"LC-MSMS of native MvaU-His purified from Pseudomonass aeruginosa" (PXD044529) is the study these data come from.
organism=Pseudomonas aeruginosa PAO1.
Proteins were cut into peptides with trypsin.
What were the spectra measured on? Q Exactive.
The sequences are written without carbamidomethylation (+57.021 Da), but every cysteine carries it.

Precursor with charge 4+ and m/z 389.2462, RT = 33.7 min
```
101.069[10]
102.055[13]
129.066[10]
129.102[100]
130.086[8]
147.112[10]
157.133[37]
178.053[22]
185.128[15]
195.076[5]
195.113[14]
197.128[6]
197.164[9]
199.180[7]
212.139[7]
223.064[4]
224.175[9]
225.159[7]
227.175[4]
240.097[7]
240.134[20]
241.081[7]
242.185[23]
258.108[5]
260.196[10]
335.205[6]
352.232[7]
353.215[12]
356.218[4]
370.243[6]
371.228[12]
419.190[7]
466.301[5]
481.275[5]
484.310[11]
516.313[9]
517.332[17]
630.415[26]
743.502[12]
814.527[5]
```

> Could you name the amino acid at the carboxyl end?
K = lysine.

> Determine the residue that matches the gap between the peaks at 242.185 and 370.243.
Difference 128.058, in line with glutamine (Q) (residue mass 128.059).

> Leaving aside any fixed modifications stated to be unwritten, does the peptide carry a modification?
The answer is no.

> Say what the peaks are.
147.11  y(1)
260.20  y(2)
517.33  y(4)
630.42  y(5)
743.50  y(6)
242.19  b(2)
370.24  b(3)
129.10  y(1)-18
130.09  y(1)-17
224.18  b(2)-18
225.16  b(2)-17
352.23  b(3)-18
353.22  b(3)-17
481.28  b(4)-18
356.22  internal LLE
371.23  internal LEK
484.31  internal LLEK
101.07  imm Q
102.06  imm E

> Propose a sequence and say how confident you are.
KLQEQLALLEKLK, probability 99%